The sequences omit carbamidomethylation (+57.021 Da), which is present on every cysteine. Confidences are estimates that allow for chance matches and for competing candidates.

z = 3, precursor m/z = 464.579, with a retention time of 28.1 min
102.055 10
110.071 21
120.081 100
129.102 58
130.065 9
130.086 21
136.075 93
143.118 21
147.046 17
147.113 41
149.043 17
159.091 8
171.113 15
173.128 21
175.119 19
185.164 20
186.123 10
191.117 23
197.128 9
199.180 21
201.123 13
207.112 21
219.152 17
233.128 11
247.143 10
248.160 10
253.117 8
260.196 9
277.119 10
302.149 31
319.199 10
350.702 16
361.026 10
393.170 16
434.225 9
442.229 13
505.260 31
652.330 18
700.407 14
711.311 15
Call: KTPDLNAFADATK
Conf.: very strong, 99%
Calculated monoisotopic mass: 1390.7092 Da
Backbone bonds with an ion: 7 of 12
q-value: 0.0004
Measured neutral mass: 1390.715 Da
Order not fixed by the main ion series: K1-D4, L5-A7
Peak identities:
147.11  y1
248.16  y2
319.20  y3
434.23  y4
505.26  y5
652.33  y6
442.23  b4
129.10  y1-H2O
130.09  y1-NH3
120.08  imm(F)

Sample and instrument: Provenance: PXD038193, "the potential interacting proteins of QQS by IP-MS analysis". organism=Arabidopsis thaliana. Sample details: material: anthers; time: flower stage 12-15; genotype: QQS overexpression (35S:QQS-GFP); extract: anti-GFP immunoprecipitation. Protease used: trypsin. Acquisition: HCD on LTQ.